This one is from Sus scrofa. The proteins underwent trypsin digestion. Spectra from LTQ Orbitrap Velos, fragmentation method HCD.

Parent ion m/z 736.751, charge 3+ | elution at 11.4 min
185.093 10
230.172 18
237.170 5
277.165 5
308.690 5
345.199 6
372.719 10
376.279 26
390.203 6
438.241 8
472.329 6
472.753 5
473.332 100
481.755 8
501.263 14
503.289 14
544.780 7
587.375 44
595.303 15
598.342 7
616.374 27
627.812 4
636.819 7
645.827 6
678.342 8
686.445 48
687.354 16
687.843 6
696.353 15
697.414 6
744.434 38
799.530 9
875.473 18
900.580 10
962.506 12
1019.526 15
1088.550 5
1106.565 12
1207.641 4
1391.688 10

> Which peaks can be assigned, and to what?
376.279 is y1, 473.332 is y2, 237.170 is y2(2+), 587.375 is y3, 686.445 is y4, 799.530 is y5, 900.580 is y6, 390.203 is b1, 503.289 is b2, 616.374 is b3, 744.434 is b4, 875.473 is b5, 962.506 is b6, 1019.526 is b7, 1106.565 is b8, 1088.550 is b8-H2O, 1391.688 is b11-H2O, 230.172 is cleaved tag

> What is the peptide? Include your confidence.
(+229.16)-C(+57.02)IIQMSGSTTTIVNPK(+229.16) (prob. 99%)

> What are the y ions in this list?
y1, y2, y3, y4, y5 and y6.